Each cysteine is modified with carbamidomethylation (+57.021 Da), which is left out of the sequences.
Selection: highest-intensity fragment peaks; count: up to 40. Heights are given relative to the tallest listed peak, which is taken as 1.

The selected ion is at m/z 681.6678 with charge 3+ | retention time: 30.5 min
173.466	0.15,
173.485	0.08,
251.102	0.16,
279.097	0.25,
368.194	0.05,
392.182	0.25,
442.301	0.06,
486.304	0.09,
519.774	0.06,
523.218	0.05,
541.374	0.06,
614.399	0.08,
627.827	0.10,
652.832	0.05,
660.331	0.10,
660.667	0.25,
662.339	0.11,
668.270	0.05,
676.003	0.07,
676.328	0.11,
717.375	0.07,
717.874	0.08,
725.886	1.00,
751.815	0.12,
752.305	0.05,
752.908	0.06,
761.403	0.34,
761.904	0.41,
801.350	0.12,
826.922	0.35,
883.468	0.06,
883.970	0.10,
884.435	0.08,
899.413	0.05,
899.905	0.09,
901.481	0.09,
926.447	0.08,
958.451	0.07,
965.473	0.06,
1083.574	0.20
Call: KM(+15.99)EDLSPSTHNMDVPVVK - probable
Modifications: oxidation on M2
Formula: C86H143N23O30S2
Error: +0.2 ppm
Organism: Schizosaccharomyces japonicus
Precursor neutral mass: 2041.982 Da
Order taken from the database: K1-M2, E3-S6, P7-T9, N11-D13, P15-V16, V17-K18
Identified fragments:
442.301,y4
519.774,y9 2+
541.374,y5
660.331,precursor-CH4SO 3+
662.339,y12 2+
751.815,b13 2+
801.350,b14 2+
883.468,y8-H2O
884.435,y16 2+
899.413,b16 2+
901.481,y8
Another precursor seems to contribute: DYLMAPVGNPEGADKPNKK (3+), giving b2 279.097, b3 392.182, y4 486.304, b4 523.218, y5 614.399, y10 1083.574

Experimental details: Species of origin: Schizosaccharomyces japonicus. Sample details: material: vegetative cells; genotype: parental strain (untagged); treatment: no bait (parental control); extract: streptavidin enrichment of biotinylated proteins. Proteins were digested with trypsin. Data were collected with HCD fragmentation on Orbitrap Fusion.